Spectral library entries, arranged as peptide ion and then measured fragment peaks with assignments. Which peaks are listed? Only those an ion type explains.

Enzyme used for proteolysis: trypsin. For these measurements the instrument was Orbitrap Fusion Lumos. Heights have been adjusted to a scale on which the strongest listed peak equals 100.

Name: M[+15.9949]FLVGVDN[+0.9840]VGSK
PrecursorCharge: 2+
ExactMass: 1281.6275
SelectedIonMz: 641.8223
data:
  120.081: 71  # imm. F
  129.102: 60  # y1-H2O
  130.086: 20  # y1-NH3
  147.113: 35  # y1
  157.097: 8  # internal VG
  185.165: 24  # internal LV-CO
  213.161: 10  # internal LV
  226.121: 9  # internal VGS-H2O
  231.114: 10  # b2-CH4SO
  234.145: 8  # y2
  244.132: 7  # internal VGS
  261.159: 7  # internal FL
  267.117: 79  # a2
  291.168: 34  # y3
  295.113: 83  # b2
  330.132: 14  # internal VDN[+0.9840]
  344.199: 31  # b3-CH4SO
  380.202: 7  # a3
  387.154: 10  # internal GVDN[+0.9840]
  390.184: 8  # b3-H2O
  390.238: 31  # y4
  408.199: 94  # b3
  505.267: 22  # y5
  620.294: 21  # y6
  719.360: 10  # y7
  758.383: 7  # y8-H2O
  776.388: 100  # y8
  875.458: 85  # y9
  988.541: 40  # y10
Certainty: secure

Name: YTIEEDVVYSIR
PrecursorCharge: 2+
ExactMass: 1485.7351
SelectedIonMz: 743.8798
data:
  136.075: 100  # imm. Y
  175.119: 46  # y1
  237.124: 38  # a2
  247.108: 33  # b2-H2O
  265.119: 27  # b2
  288.204: 11  # y2
  360.191: 17  # b3-H2O
  374.122: 7  # internal EED
  375.235: 12  # y3
  538.298: 26  # y4
  637.367: 32  # y5
  736.434: 35  # y6
  851.462: 40  # y7
  962.489: 6  # y8-H2O
  980.502: 64  # y8
  1091.531: 14  # y9-H2O
  1109.546: 93  # y9
  1222.634: 44  # y10
Certainty: secure